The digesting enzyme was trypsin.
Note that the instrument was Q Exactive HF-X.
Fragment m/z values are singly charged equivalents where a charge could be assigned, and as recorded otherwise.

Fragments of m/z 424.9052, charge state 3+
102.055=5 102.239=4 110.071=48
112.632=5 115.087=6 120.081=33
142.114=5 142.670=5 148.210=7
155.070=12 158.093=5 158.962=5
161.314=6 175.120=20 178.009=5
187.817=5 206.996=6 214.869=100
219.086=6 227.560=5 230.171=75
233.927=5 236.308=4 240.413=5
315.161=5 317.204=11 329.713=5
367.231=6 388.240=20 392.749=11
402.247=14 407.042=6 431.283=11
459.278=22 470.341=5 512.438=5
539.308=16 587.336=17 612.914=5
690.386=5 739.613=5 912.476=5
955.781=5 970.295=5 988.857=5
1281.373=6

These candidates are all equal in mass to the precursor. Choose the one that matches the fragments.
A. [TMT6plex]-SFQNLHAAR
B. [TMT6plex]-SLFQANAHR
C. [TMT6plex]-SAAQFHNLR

[TMT6plex]-SAAQFHNLR, option C. Per candidate, the matched b and y ions number 2 for A, 2 for B and 7 for C.

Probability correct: 99%
Explained peaks: 175.120 is y1, 402.247 is y3, 539.308 is y4, 317.204 is b1, 388.240 is b2, 459.278 is b3, 587.336 is b4, 158.093 is y1-NH3, 431.283 is a3, 110.071 is imm H, 120.081 is imm F, 230.171 is cleaved tag